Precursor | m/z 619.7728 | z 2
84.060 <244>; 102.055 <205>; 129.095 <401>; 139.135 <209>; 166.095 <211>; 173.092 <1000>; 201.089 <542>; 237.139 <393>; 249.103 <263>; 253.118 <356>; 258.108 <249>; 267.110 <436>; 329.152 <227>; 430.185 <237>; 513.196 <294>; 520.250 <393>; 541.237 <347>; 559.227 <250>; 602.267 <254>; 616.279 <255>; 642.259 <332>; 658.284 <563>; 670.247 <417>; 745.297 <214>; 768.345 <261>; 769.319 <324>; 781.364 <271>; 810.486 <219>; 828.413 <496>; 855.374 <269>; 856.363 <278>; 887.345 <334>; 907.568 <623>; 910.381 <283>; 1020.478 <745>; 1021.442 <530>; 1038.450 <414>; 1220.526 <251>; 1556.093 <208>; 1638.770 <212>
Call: AEQEYEHVSF (99%)
Modifications: none
Theoretical neutral mass: 1237.5251 Da
Precursor mass error: +4.8 ppm
Bonds covered: 5 of 9
Precursor neutral mass: 1237.531 Da
Order not fixed by the main ion series: A1-E2, Y5-H7, S9-F10
Peak assignments: 102.055: Imm-E; 173.092: a2; 201.089: b2; 253.118: y2; 329.152: b3; 781.364: y6; 887.345: b7; 910.381: y7; 1021.442: y8-NH3; 1038.450: y8

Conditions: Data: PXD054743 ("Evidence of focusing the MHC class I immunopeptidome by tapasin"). The sample comes from Homo sapiens. Non-denaturing cell lysis, MHC class I immunoaffinity purification with pan-HLA class I antibody W6/32, acid elution of peptides, fractionation into 9 peptide pools per line; DDA on a SCIEX TripleTOF 5600+. The workflow contained no protease digestion step. What were the spectra measured on? TripleTOF 5600.